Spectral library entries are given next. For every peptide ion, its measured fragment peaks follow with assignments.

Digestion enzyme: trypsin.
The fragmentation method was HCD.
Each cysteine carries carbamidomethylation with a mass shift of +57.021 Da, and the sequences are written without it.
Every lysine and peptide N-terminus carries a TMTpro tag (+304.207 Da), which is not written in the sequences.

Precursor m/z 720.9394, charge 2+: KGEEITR
110.07 = 3
112.09 = 3 <immonium R-NH3>
142.30 = 2
142.63 = 3
142.64 = 2
142.74 = 3
142.75 = 2
142.86 = 3
142.86 = 2
158.09 = 2 <y1-NH3>
175.12 = 27 <y1>
230.17 = 18
232.18 = 4
233.18 = 6
276.17 = 4 <y2>
305.21 = 7 <whole tag>
323.22 = 2
388.29 = 4
389.25 = 15 <y3>
451.32 = 5
518.29 = 17 <y4>
526.82 = 6 <b4^2+>
569.36 = 2
583.36 = 6 <b5^2+>
633.88 = 3 <b6^2+>
642.89 = 3
655.85 = 5
656.85 = 6
688.85 = 5
690.92 = 8
698.92 = 4
704.36 = 7 <y6>
711.93 = 6 <parent-H2O^2+>
712.43 = 27 <parent-NH3^2+>
737.52 = 4 <b1>
878.49 = 3
923.58 = 5 <b3>
1008.59 = 3
1052.62 = 6 <b4>
1127.65 = 2
1136.66 = 4
1155.57 = 2
1165.71 = 2 <b5>
1193.68 = 3
1208.70 = 4
1211.71 = 15
1220.70 = 2
1223.71 = 3
1239.72 = 2
1241.73 = 3
1248.72 = 2
1249.70 = 2
1251.71 = 2
1262.71 = 8
1263.71 = 11
1265.72 = 8
1266.72 = 17
1279.73 = 33
1280.73 = 66
1283.74 = 100
1308.72 = 3
1309.73 = 4
1310.74 = 4
1311.74 = 8
Est. probability: 98%

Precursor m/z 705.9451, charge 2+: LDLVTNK
110.07 = 20
120.08 = 3
136.08 = 5
173.15 = 4
175.12 = 4
175.16 = 4
178.17 = 3
179.17 = 5
230.17 = 49
232.18 = 10
233.18 = 19
248.19 = 5
304.23 = 3
305.21 = 50 <whole tag>
323.23 = 28
376.29 = 3
388.29 = 22
390.30 = 23 <a1>
404.28 = 8
418.30 = 43 <b1>
435.33 = 3
451.32 = 63 <y1>
467.32 = 5
510.29 = 3
517.37 = 4
523.34 = 5
533.33 = 100 <b2>
548.34 = 4 <y2-NH3>
564.40 = 7
565.36 = 37 <y2>
604.40 = 3
618.42 = 8 <a3>
623.37 = 4
646.41 = 71 <b3>
648.40 = 3 <y3-H2O>
666.41 = 76 <y3>
689.38 = 3
696.94 = 6 <parent-H2O^2+>
697.43 = 6 <parent-NH3^2+>
717.48 = 11 <a4>
745.48 = 65 <b4>
765.48 = 25 <y4>
802.50 = 3
828.52 = 8 <b5-H2O>
846.53 = 21 <b5>
878.56 = 29 <y5>
942.56 = 4 <b6-H2O>
960.57 = 15 <b6>
961.56 = 8
976.56 = 3 <y6-NH3>
978.58 = 9
993.59 = 23 <y6>
1106.68 = 10
1163.70 = 3
1178.71 = 3
1181.72 = 11
1232.73 = 6
1235.74 = 4
1236.74 = 9
1249.75 = 19
1250.75 = 45
1253.76 = 38
1254.76 = 46
1255.76 = 46
Est. probability: 99%

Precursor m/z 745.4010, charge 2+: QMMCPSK
110.07 = 9
156.08 = 7
175.12 = 13
175.16 = 7
179.17 = 9
230.17 = 78
233.18 = 43
248.19 = 6
305.21 = 54 <whole tag>
322.24 = 6
323.23 = 6
348.26 = 8
374.24 = 13
376.25 = 6
388.29 = 18
405.28 = 17 <a1>
433.27 = 60 <b1>
445.27 = 5
451.32 = 49 <y1>
469.22 = 13
497.22 = 42
508.34 = 40
536.32 = 9 <a2>
538.35 = 8 <y2>
540.26 = 8
564.31 = 42 <b2>
568.26 = 26
595.37 = 93
635.41 = 91 <y3>
667.36 = 10 <a3>
669.30 = 18
683.91 = 13
694.44 = 54
695.35 = 37 <b3>
697.30 = 100
716.39 = 5
764.38 = 8
768.37 = 17
793.51 = 23
795.44 = 33 <y4>
796.37 = 95
827.39 = 27 <a4>
855.39 = 44 <b4>
867.44 = 6
895.43 = 77
904.54 = 5
922.56 = 13
926.48 = 16 <y5>
982.47 = 25
993.59 = 17
1021.47 = 6
1039.48 = 12
1057.51 = 23 <y6>
1185.59 = 17
1210.69 = 5
1257.62 = 11
1260.63 = 19
1311.63 = 10
1314.66 = 7
1315.65 = 9
1328.66 = 44
1329.66 = 100
1332.67 = 90
1333.67 = 98
Est. probability: 90%